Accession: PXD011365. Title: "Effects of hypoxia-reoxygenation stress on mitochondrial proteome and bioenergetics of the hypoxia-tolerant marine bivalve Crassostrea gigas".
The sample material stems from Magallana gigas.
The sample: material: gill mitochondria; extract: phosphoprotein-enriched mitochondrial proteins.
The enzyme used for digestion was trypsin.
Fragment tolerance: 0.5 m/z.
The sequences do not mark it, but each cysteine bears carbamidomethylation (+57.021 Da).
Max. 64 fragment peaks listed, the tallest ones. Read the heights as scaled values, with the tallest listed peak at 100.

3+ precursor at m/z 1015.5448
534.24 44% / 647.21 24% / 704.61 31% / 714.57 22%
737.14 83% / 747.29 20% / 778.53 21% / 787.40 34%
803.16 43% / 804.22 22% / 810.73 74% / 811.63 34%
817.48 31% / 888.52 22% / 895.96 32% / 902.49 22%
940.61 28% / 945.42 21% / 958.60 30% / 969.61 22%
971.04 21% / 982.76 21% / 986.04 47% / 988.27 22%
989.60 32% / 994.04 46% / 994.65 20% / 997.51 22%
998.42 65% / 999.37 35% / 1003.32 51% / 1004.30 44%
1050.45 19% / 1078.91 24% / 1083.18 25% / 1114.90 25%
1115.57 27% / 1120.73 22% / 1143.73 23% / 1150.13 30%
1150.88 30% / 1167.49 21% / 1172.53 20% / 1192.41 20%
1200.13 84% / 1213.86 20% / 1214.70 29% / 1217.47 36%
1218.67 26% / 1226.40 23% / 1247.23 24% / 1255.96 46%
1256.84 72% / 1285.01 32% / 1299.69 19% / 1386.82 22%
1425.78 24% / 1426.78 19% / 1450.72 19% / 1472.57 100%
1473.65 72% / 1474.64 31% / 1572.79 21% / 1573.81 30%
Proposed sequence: KVSLELGGNAPFIVFPSADVDAAVLGAMGAK (strong)
Modified residues: none
Formula: C138H222N34O41S
Mass error: +2.4 ppm
Explained intensity: 45%
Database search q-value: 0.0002
Peak assignments: 534.24 (y6) | 647.21 (y7) | 817.48 (y9) | 888.52 (y10) | 1003.32 (y11) | 1217.47 (y13) | 1472.57 (y16) | 737.14 (y16²⁺) | 810.73 (y17²⁺) | 969.61 (b10) | 1425.78 (b14) | 1572.79 (b15) | 787.40 (b15²⁺) | 1078.91 (b21²⁺) | 1114.90 (b22²⁺) | 1150.13 (b23²⁺) | 1200.13 (b24²⁺) | 1255.96 (b25²⁺) | 1285.01 (b26²⁺) | 1247.23 (b25-H2O²⁺) | 1218.67 (y13 isotope) | 1426.78 (b14 isotope) | 1473.65 (y16 isotope)